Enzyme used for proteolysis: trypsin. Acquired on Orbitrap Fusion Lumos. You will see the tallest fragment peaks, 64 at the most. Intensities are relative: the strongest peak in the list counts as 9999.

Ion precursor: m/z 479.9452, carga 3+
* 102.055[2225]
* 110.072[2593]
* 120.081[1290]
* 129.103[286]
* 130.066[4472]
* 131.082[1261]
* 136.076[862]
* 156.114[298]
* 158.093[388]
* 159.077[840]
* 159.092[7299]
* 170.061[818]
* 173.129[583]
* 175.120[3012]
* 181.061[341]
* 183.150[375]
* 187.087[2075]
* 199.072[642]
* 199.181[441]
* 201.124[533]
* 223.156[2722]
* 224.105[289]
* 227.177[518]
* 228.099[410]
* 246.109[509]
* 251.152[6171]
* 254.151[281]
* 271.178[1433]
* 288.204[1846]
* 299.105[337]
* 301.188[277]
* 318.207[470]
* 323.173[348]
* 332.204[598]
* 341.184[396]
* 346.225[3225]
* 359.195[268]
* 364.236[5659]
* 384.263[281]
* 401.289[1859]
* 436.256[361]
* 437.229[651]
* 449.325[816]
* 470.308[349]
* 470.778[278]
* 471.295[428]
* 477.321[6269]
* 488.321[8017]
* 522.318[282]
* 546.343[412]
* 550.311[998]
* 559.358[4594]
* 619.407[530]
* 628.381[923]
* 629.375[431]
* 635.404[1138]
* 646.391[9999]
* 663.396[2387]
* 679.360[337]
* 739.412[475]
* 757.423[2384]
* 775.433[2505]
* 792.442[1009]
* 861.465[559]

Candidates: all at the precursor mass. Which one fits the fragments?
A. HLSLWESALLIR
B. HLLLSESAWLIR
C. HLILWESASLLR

C, that is, HLILWESASLLR. The b and y ions that match come to 4 for A, 6 for B and 13 for C.

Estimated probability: 0.99
Fragment matches:
646.391	y6
488.321	y4
159.092	immonium W
477.321	b4
251.152	b2
364.236	b3
559.358	y5
346.225	b3-H2O
175.120	y1
223.156	a2
110.072	immonium H
775.433	y7
663.396	b5
757.423	y7-H2O
102.055	immonium E
401.289	y3
288.204	y2
271.178	y2-NH3
131.082	int(SA-CO)
635.404	a5
792.442	b6
628.381	y6-H2O
159.077	int(SA)
449.325	a4
332.204	b5++
173.129	int(SL-CO)
861.465	b7-H2O
201.124	int(SL)
227.177	int(LI)
246.109	int(SAS)
199.181	int(LI-CO)
471.295	y4-NH3
228.099	int(SAS-H2O)
158.093	y1-NH3
470.308	y4-H2O
384.263	y3-NH3
359.195	int(SASL)